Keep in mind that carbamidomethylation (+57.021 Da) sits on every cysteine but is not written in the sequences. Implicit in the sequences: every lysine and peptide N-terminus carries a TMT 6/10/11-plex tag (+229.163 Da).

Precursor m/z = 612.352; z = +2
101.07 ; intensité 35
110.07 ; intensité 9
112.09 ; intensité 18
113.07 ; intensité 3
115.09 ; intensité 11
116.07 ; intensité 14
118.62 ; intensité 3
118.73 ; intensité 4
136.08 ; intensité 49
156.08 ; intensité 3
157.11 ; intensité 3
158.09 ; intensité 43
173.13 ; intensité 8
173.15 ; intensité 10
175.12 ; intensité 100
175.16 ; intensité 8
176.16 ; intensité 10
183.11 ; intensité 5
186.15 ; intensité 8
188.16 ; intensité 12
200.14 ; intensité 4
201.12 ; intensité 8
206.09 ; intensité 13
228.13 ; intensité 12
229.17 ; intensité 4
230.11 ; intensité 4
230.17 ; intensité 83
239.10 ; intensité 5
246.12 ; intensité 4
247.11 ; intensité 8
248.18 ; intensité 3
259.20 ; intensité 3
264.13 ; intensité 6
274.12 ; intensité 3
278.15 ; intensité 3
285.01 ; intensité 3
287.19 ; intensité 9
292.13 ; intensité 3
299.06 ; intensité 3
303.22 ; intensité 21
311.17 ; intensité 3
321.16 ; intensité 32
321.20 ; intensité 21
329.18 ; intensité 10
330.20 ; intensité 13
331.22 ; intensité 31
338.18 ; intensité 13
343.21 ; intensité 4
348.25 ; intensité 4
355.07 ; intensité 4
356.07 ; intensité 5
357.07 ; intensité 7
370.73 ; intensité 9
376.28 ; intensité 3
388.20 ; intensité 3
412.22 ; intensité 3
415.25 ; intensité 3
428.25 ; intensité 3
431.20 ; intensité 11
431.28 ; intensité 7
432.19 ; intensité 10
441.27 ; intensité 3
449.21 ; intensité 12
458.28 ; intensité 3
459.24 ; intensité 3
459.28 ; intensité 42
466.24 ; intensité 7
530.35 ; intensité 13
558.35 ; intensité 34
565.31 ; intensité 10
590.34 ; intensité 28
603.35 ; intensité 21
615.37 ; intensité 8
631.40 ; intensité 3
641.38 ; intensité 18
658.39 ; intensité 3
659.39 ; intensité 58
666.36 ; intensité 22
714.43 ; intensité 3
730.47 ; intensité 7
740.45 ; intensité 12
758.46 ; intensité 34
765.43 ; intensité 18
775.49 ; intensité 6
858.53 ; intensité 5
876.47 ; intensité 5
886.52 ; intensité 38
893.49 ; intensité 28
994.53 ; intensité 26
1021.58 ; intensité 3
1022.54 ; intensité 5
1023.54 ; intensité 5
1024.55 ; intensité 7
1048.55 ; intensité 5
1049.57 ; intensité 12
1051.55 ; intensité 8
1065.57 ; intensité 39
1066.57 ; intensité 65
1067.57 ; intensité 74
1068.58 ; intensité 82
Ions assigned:
101.07 imm. Q
112.09 imm. R-17
136.08 imm. Y
157.11 y1-18
158.09 y1-17
173.13 int(VT-28)
175.12 y1
183.11 int(VT-18)
200.14 int(QV-28)
201.12 int(VT)
228.13 int(QV)
230.17 tag ion
264.13 int(QY-28)
292.13 int(QY)
303.22 a1
311.17 int(QVT-18)
321.16 y2-17
329.18 int(QVT)
331.22 b1
338.18 y2
428.25 int(QVTV)
431.28 a2
441.27 b2-18
449.21 y3-17
459.28 b2
466.24 y3
530.35 a3
558.35 b3
565.31 y4
603.35 precursor-18(2+)
631.40 a4
641.38 b4-18
659.39 b4
666.36 y5
730.47 a5
740.45 b5-18
758.46 b5
765.43 y6
858.53 a6
876.47 y7-17
886.52 b6
893.49 y7
Proposed peptides: {"TQVTVQYR": "near certain"}
Modifications: only the fixed ones
Elemental formula: C51[13C]4H91N14[15N]O16
Theoretical neutral mass: 1222.6873 Da
Matched intensity: 58%
Cleavages seen: 7 of 7
Order taken from the database: none

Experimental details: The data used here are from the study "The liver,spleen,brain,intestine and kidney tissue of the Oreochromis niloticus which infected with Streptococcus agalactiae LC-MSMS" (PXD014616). The specimen is from Oreochromis niloticus niloticus. Sample details: fraction: 5. Protein cleavage by trypsin. MS instrument: Q Exactive | fragmentation: HCD.